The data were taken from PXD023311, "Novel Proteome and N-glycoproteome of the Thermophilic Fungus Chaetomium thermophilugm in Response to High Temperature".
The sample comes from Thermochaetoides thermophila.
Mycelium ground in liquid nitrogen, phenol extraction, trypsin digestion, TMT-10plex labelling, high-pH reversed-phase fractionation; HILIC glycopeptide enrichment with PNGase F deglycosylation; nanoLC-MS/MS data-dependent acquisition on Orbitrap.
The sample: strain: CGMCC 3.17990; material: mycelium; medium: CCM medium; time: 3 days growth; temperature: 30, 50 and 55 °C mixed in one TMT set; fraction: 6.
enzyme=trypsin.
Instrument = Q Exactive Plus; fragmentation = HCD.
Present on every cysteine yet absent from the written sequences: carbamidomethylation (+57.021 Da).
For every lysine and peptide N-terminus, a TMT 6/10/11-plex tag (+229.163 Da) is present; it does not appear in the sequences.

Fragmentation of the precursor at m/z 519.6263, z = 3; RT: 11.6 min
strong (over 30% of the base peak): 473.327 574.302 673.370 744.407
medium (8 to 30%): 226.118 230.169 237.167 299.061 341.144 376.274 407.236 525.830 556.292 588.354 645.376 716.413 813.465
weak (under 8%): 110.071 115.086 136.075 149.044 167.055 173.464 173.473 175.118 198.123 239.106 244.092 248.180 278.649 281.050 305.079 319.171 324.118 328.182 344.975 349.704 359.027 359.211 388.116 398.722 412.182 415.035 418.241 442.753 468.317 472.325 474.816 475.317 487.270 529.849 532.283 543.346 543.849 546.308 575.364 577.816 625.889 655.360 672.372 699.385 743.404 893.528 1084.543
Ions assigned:
198.123,internal PQ-CO
226.118,internal PQ
230.169,intact tag
237.167,y2²⁺
244.092,internal QD
341.144,internal PQD
349.704,y4-H2O²⁺
359.211,b1
376.274,y1
398.722,y5-NH3²⁺
407.236,y5²⁺
412.182,internal APQD
442.753,y6²⁺
473.327,y2
487.270,b2
546.308,a3
556.292,b3-H2O
574.302,b3
588.354,y3
645.376,a4
655.360,b4-H2O
673.370,b4
699.385,y4-NH3
716.413,y4
744.407,b5
813.465,y5
1084.543,b8
Peptide matches:
  EQSVAPQDPK (confident, 99%)
Formula: C62[13C]8H115N15[15N]2O22
Monoisotopic mass: 1555.8612 Da
Bonds covered: 9 of 9
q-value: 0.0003
Protein match: Ubiquitin carboxyl-terminal hydrolase-like protein (CTHT_0026420, G0S6J3)
Position in protein: 1360-1369
Organism: Chaetomium thermophilum
Residues the ladder does not order: none